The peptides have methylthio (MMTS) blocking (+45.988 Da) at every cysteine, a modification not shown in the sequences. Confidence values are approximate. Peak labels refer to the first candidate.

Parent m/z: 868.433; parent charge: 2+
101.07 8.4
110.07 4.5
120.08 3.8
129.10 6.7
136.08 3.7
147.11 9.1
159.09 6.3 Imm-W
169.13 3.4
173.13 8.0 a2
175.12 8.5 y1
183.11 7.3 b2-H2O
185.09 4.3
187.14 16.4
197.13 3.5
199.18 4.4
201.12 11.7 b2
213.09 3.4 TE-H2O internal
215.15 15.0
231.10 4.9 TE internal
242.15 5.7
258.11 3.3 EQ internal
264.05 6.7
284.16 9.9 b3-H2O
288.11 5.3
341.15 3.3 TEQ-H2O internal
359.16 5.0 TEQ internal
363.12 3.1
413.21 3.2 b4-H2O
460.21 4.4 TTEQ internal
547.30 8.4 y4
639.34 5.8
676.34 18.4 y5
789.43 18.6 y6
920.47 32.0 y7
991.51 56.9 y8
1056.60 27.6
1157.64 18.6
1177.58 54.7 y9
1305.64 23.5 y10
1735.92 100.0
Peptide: VTTEQWAMLEQMIR
Chance of being right: 0.99
Also possible: none
PTMs: none
Chemical formula: C75H122N20O23S2
Theoretical neutral mass: 1734.8433 Da
Share of listed intensity explained: 53%
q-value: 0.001

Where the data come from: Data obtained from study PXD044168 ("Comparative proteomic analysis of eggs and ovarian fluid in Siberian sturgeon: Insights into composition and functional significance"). Sample source (organism): Acipenser baerii. Digest: trypsin. Run on Orbitrap Exploris 480.